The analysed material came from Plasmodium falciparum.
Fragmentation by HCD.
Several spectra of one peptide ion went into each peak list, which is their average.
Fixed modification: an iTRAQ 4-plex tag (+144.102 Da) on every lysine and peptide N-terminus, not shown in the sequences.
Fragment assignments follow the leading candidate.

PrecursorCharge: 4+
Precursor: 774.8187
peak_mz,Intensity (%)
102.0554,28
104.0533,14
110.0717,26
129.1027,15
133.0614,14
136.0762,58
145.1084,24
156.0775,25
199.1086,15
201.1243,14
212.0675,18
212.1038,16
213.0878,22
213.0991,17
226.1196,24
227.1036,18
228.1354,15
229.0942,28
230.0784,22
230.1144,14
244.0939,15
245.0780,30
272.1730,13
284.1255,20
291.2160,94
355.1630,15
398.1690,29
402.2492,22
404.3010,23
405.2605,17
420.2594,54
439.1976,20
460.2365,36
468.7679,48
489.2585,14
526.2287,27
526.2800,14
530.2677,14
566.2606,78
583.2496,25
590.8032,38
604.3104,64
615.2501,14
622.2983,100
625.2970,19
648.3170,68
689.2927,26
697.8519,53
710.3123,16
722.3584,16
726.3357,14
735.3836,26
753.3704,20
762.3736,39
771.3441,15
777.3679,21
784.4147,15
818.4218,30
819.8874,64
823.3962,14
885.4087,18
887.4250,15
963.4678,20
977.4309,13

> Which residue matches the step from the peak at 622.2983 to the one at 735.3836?
The two peaks differ by 113.0853; this matches leucine or isoleucine (L/I), residue mass 113.0841.

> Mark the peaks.
102.0554  imm E
104.0533  imm M
145.1084  cleaved tag
245.0780  int DE
291.2160  y1
402.2492  y2-H2O
420.2594  y2
468.7679  y5^2
489.2585  b3-H2O
526.2800  y6^2
590.8032  y7^2
622.2983  b4
648.3170  y8^2
697.8519  y9^2
735.3836  b5
753.3704  y10-H2O^2
762.3736  y10^2
818.4218  b6-H3PO4
819.8874  y11^2
885.4087  y12^2
977.4309  y14-H3PO4^2

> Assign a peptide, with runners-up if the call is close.
1. FNTDLT[+79.9663]ES[+79.9663]DMDEVDEDEKDEK 98%

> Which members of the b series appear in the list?
b4 and b5.

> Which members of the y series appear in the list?
y1, y2, y5, y6, y7, y8, y9, y10, y11 and y12.

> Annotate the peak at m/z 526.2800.
Peak m/z 526.2800 -> y6^2: the last 6 residues (DEKDEK), charge 2+.